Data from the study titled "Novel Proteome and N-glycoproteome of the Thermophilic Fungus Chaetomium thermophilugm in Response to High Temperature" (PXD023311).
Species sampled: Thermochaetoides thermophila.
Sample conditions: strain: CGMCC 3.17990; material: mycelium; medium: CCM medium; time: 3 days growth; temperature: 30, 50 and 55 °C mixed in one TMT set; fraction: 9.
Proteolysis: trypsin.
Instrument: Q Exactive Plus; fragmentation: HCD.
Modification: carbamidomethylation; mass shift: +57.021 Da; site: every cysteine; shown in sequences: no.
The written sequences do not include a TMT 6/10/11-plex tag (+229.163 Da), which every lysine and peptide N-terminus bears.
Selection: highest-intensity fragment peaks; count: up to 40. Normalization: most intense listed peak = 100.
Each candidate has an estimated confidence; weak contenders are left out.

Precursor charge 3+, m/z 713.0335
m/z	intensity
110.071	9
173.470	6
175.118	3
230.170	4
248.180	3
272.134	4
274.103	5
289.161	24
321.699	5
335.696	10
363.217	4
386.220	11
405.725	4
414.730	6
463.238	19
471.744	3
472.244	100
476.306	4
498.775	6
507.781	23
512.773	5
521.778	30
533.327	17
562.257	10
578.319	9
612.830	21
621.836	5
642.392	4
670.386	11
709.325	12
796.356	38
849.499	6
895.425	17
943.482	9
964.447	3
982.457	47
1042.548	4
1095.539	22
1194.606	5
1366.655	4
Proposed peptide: FVGHTGDVLSVSFSADNR
Estimated confidence: firm
Modifications: only the fixed ones; Chemical formula: C91[13C]4H146N25[15N]O30; Theoretical neutral mass: 2136.0803 Da; Explained intensity: 89%; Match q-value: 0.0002; Protein: Putative guanine nucleotide-binding protein (CTHT_0047160, G0S9U0); Neutral mass: 2136.079 Da
Ions assigned: {"110.071": "imm H", "175.118": "y1", "230.170": "whole tag", "272.134": "y2-NH3", "274.103": "int TGD", "289.161": "y2", "335.696": "b4^2", "386.220": "b5^2", "405.725": "b6-H2O^2", "414.730": "b6^2", "463.238": "b7-H2O^2", "472.244": "b7^2", "476.306": "b2", "512.773": "b8-H2O^2", "521.778": "b8^2", "533.327": "b3", "562.257": "y5", "578.319": "b9^2", "612.830": "b10-H2O^2", "621.836": "b10^2", "642.392": "a4", "670.386": "b4", "709.325": "y6", "796.356": "y7", "895.425": "y8", "943.482": "b7", "964.447": "y9-H2O", "982.457": "y9", "1042.548": "b8", "1095.539": "y10", "1194.606": "y11", "1366.655": "y13"}